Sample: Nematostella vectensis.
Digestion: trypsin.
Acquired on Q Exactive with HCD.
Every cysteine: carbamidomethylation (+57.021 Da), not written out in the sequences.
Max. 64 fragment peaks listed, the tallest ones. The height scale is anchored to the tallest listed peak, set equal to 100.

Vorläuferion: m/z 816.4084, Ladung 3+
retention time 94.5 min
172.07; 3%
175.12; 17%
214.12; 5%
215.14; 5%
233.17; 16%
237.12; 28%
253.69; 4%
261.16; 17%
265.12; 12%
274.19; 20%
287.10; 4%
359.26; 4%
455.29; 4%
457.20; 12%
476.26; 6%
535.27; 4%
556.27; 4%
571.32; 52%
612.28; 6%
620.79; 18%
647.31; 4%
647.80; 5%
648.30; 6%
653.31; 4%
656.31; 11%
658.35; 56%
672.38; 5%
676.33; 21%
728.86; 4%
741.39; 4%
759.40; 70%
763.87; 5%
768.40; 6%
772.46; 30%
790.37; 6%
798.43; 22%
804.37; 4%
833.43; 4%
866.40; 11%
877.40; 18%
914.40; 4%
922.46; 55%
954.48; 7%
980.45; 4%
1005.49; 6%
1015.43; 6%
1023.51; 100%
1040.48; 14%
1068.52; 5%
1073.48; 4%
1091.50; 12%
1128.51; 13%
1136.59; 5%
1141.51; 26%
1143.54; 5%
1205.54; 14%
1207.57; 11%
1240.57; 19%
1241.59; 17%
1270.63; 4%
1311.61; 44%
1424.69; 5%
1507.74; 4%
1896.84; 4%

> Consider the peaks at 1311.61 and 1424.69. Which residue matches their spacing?
The spacing of 113.08 matches leucine or isoleucine (L/I), whose residue mass is 113.08.

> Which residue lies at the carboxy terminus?
The residue is arginine (R).

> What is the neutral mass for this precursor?
2446.203 Da, from (m/z − 1.00728) × 3.

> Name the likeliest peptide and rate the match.
FLIEHQWNGDAITYTSPAEVR, probability 99%

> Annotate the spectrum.
- y1, 175.12
- y2, 274.19
- y5, 571.32
- y6, 658.35
- y7, 759.40
- y8, 922.46
- y9, 1023.51
- y10, 1136.59
- b2, 261.16
- b6, 768.40
- b7, 954.48
- b8, 1068.52
- b10, 1240.57
- b10++, 620.79
- b11, 1311.61
- b11++, 656.31
- b12, 1424.69
- y7-H2O, 741.39
- y9-H2O, 1005.49
- b10-NH3++, 612.28
- b11-H2O++, 647.31
- b11-NH3++, 647.80
- b13-H2O, 1507.74
- a2, 233.17
- internal-NG, 172.07
- internal-IT, 215.14
- internal-TY-CO, 237.12
- internal-TY, 265.12
- internal-NGD, 287.10
- b11-NH3++ isotope, 648.30

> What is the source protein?
Carbohydrate-binding domain-containing protein (NEMVEDRAFT_v1g113088, A7SC99), residues 17 to 37.

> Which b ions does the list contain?
b2, b6, b7, b8, b10, b11 and b12.